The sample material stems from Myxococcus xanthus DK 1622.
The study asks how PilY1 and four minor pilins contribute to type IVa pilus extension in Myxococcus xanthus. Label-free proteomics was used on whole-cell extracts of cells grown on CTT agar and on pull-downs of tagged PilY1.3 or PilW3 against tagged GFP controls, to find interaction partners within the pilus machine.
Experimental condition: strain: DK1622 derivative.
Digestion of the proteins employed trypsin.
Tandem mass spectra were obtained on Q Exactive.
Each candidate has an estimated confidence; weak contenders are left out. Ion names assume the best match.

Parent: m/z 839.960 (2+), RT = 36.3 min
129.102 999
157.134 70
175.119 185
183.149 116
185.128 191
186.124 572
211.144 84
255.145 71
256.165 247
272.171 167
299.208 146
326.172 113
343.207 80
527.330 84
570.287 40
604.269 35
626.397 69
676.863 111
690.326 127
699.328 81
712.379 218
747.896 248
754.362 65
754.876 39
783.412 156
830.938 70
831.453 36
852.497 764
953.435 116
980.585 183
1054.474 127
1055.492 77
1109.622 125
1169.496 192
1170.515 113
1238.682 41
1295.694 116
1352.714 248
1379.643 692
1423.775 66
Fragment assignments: 175.119 = y1 +R; 272.171 = y2 +P; 343.207 = y3 +A; 527.330 = y5 +AL; 626.397 = y6 +V; 852.497 = y8 +PE; 980.585 = y9 +K; 1109.622 = y10 +E; 1238.682 = y11 +E; 1295.694 = y12 +G; 1352.714 = y13 +G; 676.863 = y13 2+; 712.379 = y14 2+ +A; 747.896 = y15 2+ +A; 783.412 = y16 2+ +A; 185.128 = b2 +LA; 256.165 = b3 +A; 570.287 = b7; 699.328 = b8 +E; 255.145 = y2-NH3; 157.134 = a2; 831.453 = parent-NH3 2+; 326.172 = int(PEV)
Best match: LAAAGGEEKPEVALAPR
Conf.: secure
Chemical formula: C73H123N21O24
Calculated monoisotopic mass: 1677.9050 Da
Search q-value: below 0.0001
From protein: Non-ribosomal peptide synthase/polyketide synthase (MXAN_4299, Q1D4E9)
Position in protein: 1126-1142
Species: Myxococcus xanthus
Residues whose order the peaks leave open: P10-E11, A13-L14